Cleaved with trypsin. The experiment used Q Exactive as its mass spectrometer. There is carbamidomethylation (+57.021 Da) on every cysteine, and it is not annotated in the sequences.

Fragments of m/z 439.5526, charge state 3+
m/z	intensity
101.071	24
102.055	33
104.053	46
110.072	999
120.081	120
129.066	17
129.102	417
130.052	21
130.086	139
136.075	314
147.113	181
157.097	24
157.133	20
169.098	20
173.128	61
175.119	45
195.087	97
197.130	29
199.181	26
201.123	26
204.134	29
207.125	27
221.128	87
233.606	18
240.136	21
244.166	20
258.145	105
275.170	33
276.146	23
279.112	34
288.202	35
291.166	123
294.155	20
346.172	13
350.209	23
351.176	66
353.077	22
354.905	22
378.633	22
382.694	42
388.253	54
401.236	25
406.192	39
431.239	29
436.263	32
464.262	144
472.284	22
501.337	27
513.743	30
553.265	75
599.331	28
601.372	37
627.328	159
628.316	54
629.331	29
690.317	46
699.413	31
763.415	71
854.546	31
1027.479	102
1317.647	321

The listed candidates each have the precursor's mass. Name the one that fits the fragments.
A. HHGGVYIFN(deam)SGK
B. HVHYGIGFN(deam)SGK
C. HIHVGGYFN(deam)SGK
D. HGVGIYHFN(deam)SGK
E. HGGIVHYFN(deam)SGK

Choose D, HGVGIYHFN(deam)SGK. The matched b and y ions number 8 for A, 7 for B, 7 for C, 13 for D and 9 for E.

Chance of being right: 0.99
Fragment ions: immonium H (110.072), immonium F (120.081), y(1)-H2O (129.102), y(1)-NH3 (130.086), immonium Y (136.075), y(1) (147.113), int GV (157.097), b(2) (195.087), y(2) (204.134), b(3)-H2O (276.146), y(3) (291.166), b(3) (294.155), b(4) (351.176), b(7) 2+ (382.694), y(4) (406.192), a(5) (436.263), b(5) (464.262), b(9) 2+ (513.743), y(5) (553.265), a(6) (599.331), b(6) (627.328), y(6) (690.317)